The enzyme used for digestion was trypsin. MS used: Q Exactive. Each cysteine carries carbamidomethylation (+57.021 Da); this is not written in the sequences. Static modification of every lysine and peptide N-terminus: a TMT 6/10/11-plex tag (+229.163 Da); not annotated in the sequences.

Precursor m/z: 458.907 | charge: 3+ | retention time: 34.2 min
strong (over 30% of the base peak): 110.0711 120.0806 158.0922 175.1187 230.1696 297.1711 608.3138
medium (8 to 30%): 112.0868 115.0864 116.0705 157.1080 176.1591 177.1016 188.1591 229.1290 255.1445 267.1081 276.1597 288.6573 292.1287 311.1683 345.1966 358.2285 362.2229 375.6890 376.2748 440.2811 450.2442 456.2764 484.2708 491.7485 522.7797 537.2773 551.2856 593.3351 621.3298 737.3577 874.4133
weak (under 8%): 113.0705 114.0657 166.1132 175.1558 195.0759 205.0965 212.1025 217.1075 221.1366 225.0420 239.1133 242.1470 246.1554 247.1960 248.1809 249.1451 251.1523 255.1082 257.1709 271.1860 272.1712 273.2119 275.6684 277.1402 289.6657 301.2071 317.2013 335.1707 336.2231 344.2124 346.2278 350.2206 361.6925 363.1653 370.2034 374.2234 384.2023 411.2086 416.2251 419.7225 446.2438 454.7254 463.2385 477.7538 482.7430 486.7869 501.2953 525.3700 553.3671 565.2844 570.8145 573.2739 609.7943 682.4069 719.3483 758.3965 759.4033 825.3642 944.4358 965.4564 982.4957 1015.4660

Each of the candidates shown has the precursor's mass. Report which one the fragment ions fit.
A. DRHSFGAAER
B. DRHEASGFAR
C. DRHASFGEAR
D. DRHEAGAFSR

Chosen: B (DRHEASGFAR). Matched fragment ions of the b and y series: 7 for A, 16 for B, 8 for C and 10 for D.

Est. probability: 0.99
Fragment annotation:
- H immonium, 110.07
- R-NH3 immonium, 112.09
- F immonium, 120.08
- y1-H2O, 157.11
- y1-NH3, 158.09
- y1, 175.12
- int GF-CO, 177.10
- int GF, 205.10
- y2-NH3, 229.13
- whole tag, 230.17
- int HE-CO, 239.11
- b2-H2O++, 242.15
- y2, 246.16
- b2++, 251.15
- int HE, 267.11
- int SGF, 292.13
- b3-NH3++, 311.17
- a1, 317.20
- b1, 345.20
- int ASGF, 363.17
- b4-NH3++, 375.69
- b4++, 384.20
- b5-NH3++, 411.21
- b5++, 419.72
- y4, 450.24
- b6-NH3++, 454.73
- b6++, 463.24
- b7-H2O++, 482.74
- b2-NH3, 484.27
- b7++, 491.75
- b2, 501.30
- y5, 537.28
- b8++, 565.28
- y6, 608.31
- b3-NH3, 621.33
- y7-H2O, 719.35
- y7, 737.36
- y8, 874.41
- b7-NH3, 965.46
- b7, 982.50